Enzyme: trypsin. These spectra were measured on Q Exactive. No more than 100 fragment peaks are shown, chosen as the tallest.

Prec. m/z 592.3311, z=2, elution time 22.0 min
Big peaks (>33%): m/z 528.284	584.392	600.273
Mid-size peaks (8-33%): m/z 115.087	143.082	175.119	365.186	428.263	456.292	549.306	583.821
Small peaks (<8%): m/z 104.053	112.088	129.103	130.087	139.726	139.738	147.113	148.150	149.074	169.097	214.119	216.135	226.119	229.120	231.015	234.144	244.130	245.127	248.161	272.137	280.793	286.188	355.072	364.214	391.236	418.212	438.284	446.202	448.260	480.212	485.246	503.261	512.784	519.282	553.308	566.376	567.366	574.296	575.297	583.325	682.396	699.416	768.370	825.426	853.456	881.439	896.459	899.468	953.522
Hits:
1. AAADRDPALRK (very high)
Chemical formula: C49H86N18O16
Error: +0.6 ppm
Matched intensity: 52%
Cleavages seen: 8 of 10
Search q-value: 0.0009
Observed mass: 1182.648 Da
Residues whose order the peaks leave open: P7-A8
Explained peaks:
112.088 immonium R-NH3
115.087 a2
129.103 y1-H2O
130.087 y1-NH3
143.082 b2
147.113 y1
169.097 PA internal
214.119 b3
272.137 DR internal
286.188 y2-NH3
428.263 y7^2
438.284 PALR internal
485.246 b5
512.784 y9-NH3^2
519.282 b10^2
567.366 y5-NH3
583.325 parent-H2O^2
583.821 parent-NH3^2
584.392 y5
600.273 b6
682.396 y6-NH3
699.416 y6
768.370 b8
853.456 a9
881.439 b9
953.522 y8-NH3